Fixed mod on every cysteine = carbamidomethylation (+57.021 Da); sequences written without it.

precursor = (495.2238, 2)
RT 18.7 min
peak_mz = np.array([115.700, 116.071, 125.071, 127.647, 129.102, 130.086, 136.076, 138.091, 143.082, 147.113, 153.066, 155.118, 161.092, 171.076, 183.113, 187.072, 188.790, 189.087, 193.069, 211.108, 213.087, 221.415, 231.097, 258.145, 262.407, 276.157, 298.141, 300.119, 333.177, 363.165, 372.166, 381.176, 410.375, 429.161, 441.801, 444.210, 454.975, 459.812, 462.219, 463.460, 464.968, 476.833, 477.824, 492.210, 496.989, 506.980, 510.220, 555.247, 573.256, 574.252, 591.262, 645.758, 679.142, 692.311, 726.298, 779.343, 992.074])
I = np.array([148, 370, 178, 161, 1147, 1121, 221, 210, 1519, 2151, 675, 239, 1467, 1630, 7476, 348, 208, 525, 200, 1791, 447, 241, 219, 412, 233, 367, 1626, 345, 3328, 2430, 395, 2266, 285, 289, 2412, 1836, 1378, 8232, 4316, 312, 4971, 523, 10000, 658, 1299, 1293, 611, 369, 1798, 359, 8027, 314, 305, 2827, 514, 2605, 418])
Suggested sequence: (pyro)-QVSTEEGEK [high, 99%]
Modified residues: cyclisation to pyroglutamate on the N-terminus | Chemical formula: C40H64N10O19 | Bond coverage: 7 of 8 | Measured neutral mass: 988.433 Da | Order not shown by the fragments: Q1-V2
Peak labels: 147.113 y1 | 276.157 y2 | 333.177 y3 | 462.219 y4 | 591.262 y5 | 692.311 y6 | 779.343 y7 | 211.108 b2 | 298.141 b3 | 129.102 y1-H2O | 130.086 y1-NH3 | 258.145 y2-H2O | 444.210 y4-H2O | 573.256 y5-H2O | 381.176 b4-H2O | 510.220 b5-H2O | 183.113 a2 | 161.092 internal ST-CO | 171.076 internal ST-H2O | 187.072 internal EG | 189.087 internal ST | 213.087 internal TE-H2O | 231.097 internal TE

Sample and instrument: Sample: Homo sapiens. Enzyme used for proteolysis: trypsin. The experiment used HCD for fragmentation.